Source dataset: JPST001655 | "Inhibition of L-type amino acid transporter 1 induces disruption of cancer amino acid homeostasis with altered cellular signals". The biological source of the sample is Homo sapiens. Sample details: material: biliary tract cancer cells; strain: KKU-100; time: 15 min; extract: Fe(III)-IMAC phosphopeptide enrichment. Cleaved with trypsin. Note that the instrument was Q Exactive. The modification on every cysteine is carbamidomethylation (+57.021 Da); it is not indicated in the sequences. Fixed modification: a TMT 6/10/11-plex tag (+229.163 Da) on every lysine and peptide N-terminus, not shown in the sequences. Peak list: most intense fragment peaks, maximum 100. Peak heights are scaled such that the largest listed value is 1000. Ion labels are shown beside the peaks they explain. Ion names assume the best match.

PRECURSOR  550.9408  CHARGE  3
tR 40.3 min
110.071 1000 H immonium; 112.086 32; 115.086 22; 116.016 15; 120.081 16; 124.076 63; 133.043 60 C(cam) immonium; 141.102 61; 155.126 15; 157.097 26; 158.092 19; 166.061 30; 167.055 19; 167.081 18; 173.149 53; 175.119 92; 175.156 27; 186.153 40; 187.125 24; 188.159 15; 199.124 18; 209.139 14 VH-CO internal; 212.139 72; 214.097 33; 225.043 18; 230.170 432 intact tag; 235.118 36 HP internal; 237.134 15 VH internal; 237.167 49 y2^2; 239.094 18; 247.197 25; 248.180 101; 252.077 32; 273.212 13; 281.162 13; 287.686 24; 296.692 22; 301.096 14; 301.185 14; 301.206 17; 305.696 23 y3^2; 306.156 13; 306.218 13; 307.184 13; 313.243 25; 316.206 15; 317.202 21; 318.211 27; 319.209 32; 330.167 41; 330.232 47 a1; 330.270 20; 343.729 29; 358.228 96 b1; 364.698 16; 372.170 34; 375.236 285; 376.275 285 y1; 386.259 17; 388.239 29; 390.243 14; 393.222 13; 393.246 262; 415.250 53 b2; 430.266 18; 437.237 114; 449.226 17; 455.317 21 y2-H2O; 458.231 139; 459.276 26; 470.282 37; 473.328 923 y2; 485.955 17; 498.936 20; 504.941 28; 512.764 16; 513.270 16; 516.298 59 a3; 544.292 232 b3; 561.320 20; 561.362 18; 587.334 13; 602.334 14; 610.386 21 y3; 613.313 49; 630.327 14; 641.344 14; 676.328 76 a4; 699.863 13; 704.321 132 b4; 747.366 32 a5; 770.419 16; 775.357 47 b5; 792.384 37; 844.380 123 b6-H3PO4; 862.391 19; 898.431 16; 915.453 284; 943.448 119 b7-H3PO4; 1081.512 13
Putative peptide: QGECAS(+79.97)VHPK - 99%
Intensity explained: 57%
Source protein: Semaphorin-4B (SEMA4B, Q9NPR2)
Position in protein: 750-759
Order not shown by the fragments: S6-V7